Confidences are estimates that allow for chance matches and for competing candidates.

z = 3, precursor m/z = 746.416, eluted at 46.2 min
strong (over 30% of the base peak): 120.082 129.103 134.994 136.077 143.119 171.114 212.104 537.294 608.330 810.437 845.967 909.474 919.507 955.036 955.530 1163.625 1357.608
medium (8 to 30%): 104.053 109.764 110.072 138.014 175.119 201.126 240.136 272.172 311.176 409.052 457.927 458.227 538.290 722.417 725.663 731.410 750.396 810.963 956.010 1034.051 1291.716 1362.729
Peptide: GLSAAFAASVAKAEELLAPHGAR (90%)
Calculated mass: 2236.1964 Da
Bonds covered: 12 of 22
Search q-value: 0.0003
Precursor neutral mass: 2236.226 Da
Peaks accounted for: y5 = 537.294 | y19 2+ 13C = 955.530 | y18 2+ = 919.507 | immonium F = 120.082 | y17 2+ = 845.967 | y19 2+ = 955.036 | y6 = 608.330 | a2 = 143.119 | y11 = 1163.625 | y16 2+ = 810.437 | b2 = 171.114 | y10-NH3 2+ = 538.290 | y21 2+ = 1034.051 | y1 = 175.119 | int. LS = 201.126 | y12 = 1291.716 | b3-H2O = 240.136 | y13 = 1362.729 | b4-H2O = 311.176 | y14-H2O 2+ = 722.417 | b16-NH3 2+ = 750.396 | int. KAEE = 458.227 | y14 2+ = 731.410 | immonium H = 110.072

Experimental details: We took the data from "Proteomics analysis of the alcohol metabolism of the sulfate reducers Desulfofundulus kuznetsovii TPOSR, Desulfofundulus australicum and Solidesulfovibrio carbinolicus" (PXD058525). Conditions of this sample: material: cells; genotype: wild type; treatment: electron donor: methanol; dose: 20 mM; medium: sulfate basal medium with cobalt and vitamin B12; time: mid-exponential phase. Proteins were proteolysed with trypsin. Instrument and fragmentation method: Orbitrap Exploris 480, HCD.